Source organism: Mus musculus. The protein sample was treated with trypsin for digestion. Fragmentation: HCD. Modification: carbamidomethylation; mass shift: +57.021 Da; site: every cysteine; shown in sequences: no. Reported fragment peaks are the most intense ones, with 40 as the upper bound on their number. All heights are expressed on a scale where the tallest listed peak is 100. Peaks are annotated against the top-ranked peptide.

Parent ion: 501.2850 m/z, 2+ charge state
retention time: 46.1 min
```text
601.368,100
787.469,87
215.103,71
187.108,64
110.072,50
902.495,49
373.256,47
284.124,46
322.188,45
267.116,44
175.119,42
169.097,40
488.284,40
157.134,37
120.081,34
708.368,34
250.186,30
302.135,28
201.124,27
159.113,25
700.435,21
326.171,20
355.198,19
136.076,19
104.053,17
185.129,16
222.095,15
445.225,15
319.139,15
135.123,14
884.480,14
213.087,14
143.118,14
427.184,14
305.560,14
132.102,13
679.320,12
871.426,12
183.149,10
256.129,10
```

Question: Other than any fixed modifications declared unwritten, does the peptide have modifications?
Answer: No modification to report.

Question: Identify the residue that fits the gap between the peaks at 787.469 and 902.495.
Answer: The residue mass of aspartate (D) is 115.027, which matches the gap of 115.026.

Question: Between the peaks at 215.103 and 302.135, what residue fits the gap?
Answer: The difference is 87.032, which corresponds to serine (S), residue mass 87.032.

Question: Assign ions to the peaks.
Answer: 175.119 y1; 373.256 y3; 488.284 y4; 601.368 y5; 700.435 y6; 787.469 y7; 902.495 y8; 215.103 b2; 302.135 b3; 884.480 y8-H2O; 284.124 b3-H2O; 187.108 a2

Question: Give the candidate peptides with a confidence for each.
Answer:
1. VDSVLDVVR (0.99)

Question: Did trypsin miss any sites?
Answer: None.

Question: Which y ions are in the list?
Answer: y1, y3, y4, y5, y6, y7 and y8.

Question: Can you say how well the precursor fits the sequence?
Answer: The computed m/z is 501.2849; the error is therefore +0.1 ppm.